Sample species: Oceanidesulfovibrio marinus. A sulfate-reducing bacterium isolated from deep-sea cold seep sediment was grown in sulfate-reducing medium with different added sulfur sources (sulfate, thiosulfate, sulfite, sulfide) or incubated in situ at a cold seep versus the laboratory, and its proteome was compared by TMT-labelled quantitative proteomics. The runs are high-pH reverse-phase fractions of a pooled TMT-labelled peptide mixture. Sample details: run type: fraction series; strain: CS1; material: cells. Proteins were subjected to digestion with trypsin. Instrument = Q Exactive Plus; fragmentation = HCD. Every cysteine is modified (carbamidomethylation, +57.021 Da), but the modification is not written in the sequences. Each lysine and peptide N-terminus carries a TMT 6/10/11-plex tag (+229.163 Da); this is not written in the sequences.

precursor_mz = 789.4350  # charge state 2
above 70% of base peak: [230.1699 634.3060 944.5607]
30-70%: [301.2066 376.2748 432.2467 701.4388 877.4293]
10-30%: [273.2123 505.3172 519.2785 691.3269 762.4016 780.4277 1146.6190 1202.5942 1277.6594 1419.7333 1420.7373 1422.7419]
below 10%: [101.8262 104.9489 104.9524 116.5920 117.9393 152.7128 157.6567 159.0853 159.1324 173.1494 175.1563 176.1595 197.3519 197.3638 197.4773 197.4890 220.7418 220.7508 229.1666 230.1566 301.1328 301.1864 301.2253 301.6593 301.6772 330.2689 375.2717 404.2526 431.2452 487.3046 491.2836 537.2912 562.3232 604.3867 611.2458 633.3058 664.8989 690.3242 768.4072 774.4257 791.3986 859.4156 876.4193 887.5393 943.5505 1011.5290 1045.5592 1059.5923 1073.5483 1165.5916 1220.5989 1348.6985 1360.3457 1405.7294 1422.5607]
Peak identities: 230.1699 tag ion; 273.2123 a1; 301.2066 b1; 376.2748 y1; 404.2526 a2; 432.2467 b2; 487.3046 y2-H2O; 491.2836 a3; 505.3172 y2; 519.2785 b3; 604.3867 y3; 634.3060 b4; 691.3269 b5; 701.4388 y4; 780.4277 precursor-H2O++; 859.4156 b7-H2O; 877.4293 b7; 887.5393 y6; 944.5607 y7; 1045.5592 a9; 1059.5923 y8; 1073.5483 b9; 1146.6190 y9; 1202.5942 b10; 1277.6594 y10
Potential peptides:
1. AMSDGVSPVEK	99%
PTMs: only the fixed ones | Formula: C62[13C]8H118N14[15N]2O22S | Mass error: +1.1 ppm | Bond coverage: 9 of 10 | Observed mass: 1576.855 Da | Stretches of unproven order: V6-S7